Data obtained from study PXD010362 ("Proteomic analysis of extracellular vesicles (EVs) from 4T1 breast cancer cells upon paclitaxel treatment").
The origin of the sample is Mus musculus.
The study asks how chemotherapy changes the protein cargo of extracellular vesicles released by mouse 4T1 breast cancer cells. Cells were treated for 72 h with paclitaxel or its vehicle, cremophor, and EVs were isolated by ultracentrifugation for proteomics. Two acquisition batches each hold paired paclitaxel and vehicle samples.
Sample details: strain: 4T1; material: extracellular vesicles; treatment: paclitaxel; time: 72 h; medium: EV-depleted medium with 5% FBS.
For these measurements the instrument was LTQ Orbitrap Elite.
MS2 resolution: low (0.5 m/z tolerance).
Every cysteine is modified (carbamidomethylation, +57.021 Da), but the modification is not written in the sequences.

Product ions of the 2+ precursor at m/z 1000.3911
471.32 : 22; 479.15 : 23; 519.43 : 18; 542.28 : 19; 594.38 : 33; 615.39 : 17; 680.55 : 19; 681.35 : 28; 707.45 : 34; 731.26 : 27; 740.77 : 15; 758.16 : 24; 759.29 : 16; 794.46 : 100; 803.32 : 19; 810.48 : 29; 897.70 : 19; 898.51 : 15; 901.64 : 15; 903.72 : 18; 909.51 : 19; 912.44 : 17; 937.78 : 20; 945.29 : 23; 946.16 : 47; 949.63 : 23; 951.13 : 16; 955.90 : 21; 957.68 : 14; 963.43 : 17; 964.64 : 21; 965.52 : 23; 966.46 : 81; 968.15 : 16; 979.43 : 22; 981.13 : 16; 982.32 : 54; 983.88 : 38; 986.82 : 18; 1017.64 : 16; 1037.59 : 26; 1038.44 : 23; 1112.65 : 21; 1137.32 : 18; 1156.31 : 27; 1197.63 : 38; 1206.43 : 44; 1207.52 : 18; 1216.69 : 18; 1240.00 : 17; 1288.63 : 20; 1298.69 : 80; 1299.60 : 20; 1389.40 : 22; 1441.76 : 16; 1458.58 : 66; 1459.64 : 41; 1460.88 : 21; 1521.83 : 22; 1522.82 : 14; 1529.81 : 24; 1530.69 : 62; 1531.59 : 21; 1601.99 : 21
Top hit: APCAAACTCAGDSLDCSGR
How sure: 0.99
From protein: Leucine-rich repeats and immunoglobulin-like domains protein 1 (Lrig1, P70193)
Protein positions: 41-59
Neutral mass: 1998.768 Da
Ions assigned: b5 (471.32); y4 (479.15); y10(2+) (519.43); b6 (542.28); y5 (594.38); y6 (707.45); y7 (794.46); b8 (803.32); y8 (909.51); b9 (963.43); y9 (966.46); y10 (1037.59); y11 (1197.63); b12 (1206.43); b12 isotope (1207.52); y12 (1298.69); y12 isotope (1299.60); y13 (1458.58); y13 isotope (1459.64); b15 (1521.83); b15 isotope (1522.82); y14 (1529.81)